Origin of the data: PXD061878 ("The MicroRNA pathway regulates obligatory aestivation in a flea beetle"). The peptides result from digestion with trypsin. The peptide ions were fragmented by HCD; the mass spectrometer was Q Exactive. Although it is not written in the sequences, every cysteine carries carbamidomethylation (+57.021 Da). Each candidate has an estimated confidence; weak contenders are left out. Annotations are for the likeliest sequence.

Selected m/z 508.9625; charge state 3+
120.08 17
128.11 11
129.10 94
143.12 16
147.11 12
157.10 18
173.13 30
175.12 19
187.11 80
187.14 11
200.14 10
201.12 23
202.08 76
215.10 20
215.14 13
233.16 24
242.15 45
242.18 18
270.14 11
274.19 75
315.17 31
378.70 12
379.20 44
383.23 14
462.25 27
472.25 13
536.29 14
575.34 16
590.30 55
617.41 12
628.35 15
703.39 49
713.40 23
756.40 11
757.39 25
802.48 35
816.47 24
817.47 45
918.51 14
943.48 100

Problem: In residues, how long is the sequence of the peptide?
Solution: The peptide has 15 residues.

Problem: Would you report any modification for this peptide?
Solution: Negative.

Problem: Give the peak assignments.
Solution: [(129.10, "a2"), (157.10, "b2"), (175.12, "y1"), (242.15, "int. GLA"), (242.18, "a3"), (274.19, "y2"), (472.25, "y9++"), (536.29, "y10++"), (628.35, "y12++"), (713.40, "y14++"), (943.48, "y9")]

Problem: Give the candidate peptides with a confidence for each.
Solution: VGLALKPGTGIEDVR
Assignment confidence: 99%
Also possible: none

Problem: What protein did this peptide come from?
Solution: Ribulose-phosphate 3-epimerase (PSYICH_LOCUS12911, A0A9P0D7Z8), residues 169 to 183.